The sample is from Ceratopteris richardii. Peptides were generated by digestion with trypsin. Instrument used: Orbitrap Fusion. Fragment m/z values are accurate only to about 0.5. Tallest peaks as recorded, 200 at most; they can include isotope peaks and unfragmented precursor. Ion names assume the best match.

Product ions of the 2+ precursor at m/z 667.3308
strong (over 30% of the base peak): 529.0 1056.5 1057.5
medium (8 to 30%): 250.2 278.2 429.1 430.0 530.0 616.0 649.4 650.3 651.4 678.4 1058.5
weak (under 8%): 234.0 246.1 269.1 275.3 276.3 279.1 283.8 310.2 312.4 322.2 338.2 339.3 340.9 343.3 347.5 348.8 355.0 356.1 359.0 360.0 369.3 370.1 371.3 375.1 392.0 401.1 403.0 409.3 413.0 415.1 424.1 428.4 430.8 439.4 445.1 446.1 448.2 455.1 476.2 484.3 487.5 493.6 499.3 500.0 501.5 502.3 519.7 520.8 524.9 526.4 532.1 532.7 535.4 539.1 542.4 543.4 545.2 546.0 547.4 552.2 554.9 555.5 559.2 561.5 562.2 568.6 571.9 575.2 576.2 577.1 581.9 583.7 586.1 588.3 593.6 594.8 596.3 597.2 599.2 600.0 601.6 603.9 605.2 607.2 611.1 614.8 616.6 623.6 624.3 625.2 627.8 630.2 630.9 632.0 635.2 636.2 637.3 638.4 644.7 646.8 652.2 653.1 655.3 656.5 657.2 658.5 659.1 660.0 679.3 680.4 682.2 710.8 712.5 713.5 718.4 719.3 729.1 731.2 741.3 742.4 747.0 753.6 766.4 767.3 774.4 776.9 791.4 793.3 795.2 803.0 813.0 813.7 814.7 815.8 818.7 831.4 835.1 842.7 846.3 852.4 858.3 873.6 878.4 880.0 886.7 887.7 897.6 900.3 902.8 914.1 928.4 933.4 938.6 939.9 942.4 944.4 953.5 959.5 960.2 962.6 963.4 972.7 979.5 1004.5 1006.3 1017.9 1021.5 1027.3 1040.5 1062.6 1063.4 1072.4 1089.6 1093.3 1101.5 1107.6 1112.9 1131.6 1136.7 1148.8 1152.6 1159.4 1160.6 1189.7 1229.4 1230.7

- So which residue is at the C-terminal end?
  Arginine (R).

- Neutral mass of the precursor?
  It comes to 1332.647 Da, via (m/z − 1.00728) × 2.

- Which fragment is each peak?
  a2 = 250.2, b2 = 278.2, b3 = 375.1, y8^2+ = 529.0, y4 = 605.2, y5 = 718.4, y5 13C = 719.3, y6 = 831.4, b7 = 858.3, y7-17 = 942.4, y7 = 959.5, y8 = 1056.5, y8 13C = 1057.5

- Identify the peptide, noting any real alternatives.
  NYPQLLEWDR
How sure: 98%
Lower-ranked matches: none found